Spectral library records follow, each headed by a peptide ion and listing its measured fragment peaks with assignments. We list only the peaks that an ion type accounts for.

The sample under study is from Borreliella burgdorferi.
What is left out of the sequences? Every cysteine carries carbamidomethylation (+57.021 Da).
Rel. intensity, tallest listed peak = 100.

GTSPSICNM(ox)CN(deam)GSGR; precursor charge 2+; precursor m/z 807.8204
<pre>
[131.081:4] <a2>
[133.043:5] <immonium C(cam)>
[141.066:12] <b2-H2O>
[157.097:15] <internal SP-CO>
[159.076:4] <b2>
[167.082:12] <internal SP-H2O>
[175.119:6] <y1>
[185.092:34] <internal SP>
[228.098:16] <b3-H2O>
[232.140:10] <y2>
[254.113:16] <internal SPS-H2O>
[272.124:7] <internal SPS>
[275.081:4] <internal CN>
[280.166:12] <internal PSI-H2O>
[298.176:5] <internal PSI>
[319.172:6] <y3>
[325.152:3] <b4-H2O>
[376.194:100] <y4>
[412.183:3] <b5-H2O>
[473.210:10] <y5-H2O>
[474.194:3] <y5-NH3>
[491.222:32] <y5>
[525.267:3] <b6-H2O>
[536.685:5] <y9^2>
[634.225:4] <y6-NH3>
[651.253:28] <y6>
[653.269:12] <y12-CH4SO^2>
[685.270:18] <y12^2>
[728.786:3] <y13^2>
[734.289:9] <y7-CH4SO>
[798.289:13] <y7>
[848.333:24] <y8-CH4SO>
[912.330:21] <y8>
[1008.363:68] <y9-CH4SO>
[1054.353:3] <y9-H2O>
[1055.334:9] <y9-NH3>
[1072.361:49] <y9>
[1121.447:23] <y10-CH4SO>
[1185.444:16] <y10>
[1208.479:26] <y11-CH4SO>
[1272.475:17] <y11>
[1305.531:20] <y12-CH4SO>
[1369.530:9] <y12>
[1370.531:11] <y12+i>
</pre>
Chance of being right: 0.99